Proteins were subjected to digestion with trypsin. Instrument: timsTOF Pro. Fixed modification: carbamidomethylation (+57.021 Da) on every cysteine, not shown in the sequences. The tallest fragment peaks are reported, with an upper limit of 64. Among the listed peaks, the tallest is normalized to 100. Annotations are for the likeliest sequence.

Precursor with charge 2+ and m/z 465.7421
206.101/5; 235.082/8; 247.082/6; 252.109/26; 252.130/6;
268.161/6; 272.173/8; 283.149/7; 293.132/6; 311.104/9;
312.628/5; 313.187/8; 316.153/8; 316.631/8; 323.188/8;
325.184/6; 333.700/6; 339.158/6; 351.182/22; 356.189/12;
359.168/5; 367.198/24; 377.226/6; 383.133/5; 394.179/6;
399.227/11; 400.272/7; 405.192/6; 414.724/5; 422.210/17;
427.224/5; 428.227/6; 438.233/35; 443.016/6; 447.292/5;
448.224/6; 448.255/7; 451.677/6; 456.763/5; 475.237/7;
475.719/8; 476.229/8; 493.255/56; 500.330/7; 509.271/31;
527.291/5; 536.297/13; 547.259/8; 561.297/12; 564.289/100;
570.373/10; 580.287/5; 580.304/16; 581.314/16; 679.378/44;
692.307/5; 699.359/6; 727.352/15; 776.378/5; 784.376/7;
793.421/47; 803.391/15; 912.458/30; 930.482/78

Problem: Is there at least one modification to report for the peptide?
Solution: Modifications to report: none.

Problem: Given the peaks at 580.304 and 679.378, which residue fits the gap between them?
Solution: Here the gap is 99.074, a match for valine (V) with its residue mass of 99.068.

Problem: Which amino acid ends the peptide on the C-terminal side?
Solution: K, lysine.

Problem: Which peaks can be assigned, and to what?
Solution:
  367.198 y3 +YGK
  438.233 y4 +A
  509.271 y5 +A
  580.304 y6 +A
  679.378 y7 +V
  793.421 y8 +N
  252.109 b2 +HN
  351.182 b3 +V
  422.210 b4 +A
  493.255 b5 +A
  564.289 b6 +A
  727.352 b7 +Y
  784.376 b8 +G
  235.082 b2-NH3
  405.192 b4-NH3
  475.237 b5-H2O
  476.229 b5-NH3
  547.259 b6-NH3
  536.297 a6
  699.359 a7
  930.482 parent
  313.187 internal-VAAA

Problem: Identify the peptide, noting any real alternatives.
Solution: {"HNVAAAYGK": "very strong"}

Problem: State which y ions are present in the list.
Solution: y3, y4, y5, y6, y7 and y8.

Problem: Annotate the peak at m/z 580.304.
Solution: The annotation at m/z 580.304 is y6, which stands for the last 6 residues (AAAYGK), charge 1+.

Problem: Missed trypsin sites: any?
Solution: Zero missed sites.

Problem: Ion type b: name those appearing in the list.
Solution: b2, b3, b4, b5, b6, b7 and b8.